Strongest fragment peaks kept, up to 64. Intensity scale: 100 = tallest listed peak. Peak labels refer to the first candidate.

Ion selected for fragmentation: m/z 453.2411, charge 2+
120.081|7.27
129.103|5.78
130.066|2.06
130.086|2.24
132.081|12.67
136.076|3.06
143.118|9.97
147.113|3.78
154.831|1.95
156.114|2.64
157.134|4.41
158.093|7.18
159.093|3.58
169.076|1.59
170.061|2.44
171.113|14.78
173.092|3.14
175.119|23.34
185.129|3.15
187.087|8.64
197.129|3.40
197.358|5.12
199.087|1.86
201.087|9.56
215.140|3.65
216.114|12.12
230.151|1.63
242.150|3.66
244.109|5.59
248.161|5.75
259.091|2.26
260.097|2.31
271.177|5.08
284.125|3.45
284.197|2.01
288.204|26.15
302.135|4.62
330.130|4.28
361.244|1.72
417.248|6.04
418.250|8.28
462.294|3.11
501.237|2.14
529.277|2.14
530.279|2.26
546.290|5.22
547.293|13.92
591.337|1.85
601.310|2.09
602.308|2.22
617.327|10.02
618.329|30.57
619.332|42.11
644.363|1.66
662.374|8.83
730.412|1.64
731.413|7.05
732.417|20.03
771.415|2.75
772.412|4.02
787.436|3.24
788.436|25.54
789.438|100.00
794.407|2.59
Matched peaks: 147.113 is y1, 248.161 is y2, 361.244 is y3, 462.294 is y4, 591.337 is y5, 662.374 is y6, 244.109 is b2, 129.103 is y1-H2O, 130.086 is y1-NH3, 230.151 is y2-H2O, 644.363 is y6-H2O, 216.114 is a2, 159.093 is immonium W
Match: GWAETLTK (0.90)
Chemical formula: C41H64N10O13
Mass error: +2.4 ppm
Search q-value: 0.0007
Protein match: 5-taurinomethyluridine-[tRNA] synthase subunit GTPB3, mitochondrial (GTPBP3, Q969Y2)
Taxon: Homo sapiens
Residues whose order the peaks leave open: G1-W2

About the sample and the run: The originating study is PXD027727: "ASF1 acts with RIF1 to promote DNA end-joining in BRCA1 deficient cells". Sample source (organism): Homo sapiens. Conditions of this sample: strain: HEK293T; material: cells; genotype: SFB tag knock-in at endogenous RIF1 N-terminus; treatment: bait: SFB-RIF1; extract: soluble fraction, tandem affinity purification. Digestion: trypsin. Acquisition: HCD on Q Exactive HF.